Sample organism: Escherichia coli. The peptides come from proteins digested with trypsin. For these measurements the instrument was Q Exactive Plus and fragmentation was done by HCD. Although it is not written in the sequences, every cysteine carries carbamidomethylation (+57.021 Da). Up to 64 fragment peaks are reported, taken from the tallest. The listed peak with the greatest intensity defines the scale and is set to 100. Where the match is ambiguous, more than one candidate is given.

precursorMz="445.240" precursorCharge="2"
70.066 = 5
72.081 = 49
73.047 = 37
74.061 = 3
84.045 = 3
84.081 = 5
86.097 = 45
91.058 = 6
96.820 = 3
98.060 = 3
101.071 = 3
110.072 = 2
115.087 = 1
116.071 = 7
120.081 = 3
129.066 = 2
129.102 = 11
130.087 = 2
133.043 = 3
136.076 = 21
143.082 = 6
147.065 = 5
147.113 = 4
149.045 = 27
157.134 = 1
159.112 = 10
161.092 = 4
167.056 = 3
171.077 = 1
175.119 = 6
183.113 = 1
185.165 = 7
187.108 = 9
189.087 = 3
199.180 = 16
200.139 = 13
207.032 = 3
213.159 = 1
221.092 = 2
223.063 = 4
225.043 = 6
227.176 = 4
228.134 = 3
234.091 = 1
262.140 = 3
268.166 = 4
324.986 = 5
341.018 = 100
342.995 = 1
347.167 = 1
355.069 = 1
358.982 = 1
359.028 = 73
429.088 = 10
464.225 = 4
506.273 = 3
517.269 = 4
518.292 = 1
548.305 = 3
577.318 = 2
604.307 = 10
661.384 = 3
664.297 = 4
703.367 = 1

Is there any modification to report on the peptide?
No reportable modification.

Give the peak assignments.
imm V 72.081, imm L/I 86.097, y6 604.307, a2 159.112, b2 187.108, y1 175.119, y5 517.269, b3-H2O 268.166, internal-GLG 228.134, y7 703.367, y3 347.167

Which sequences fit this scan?
VSVSGLGDR (prob. 98%)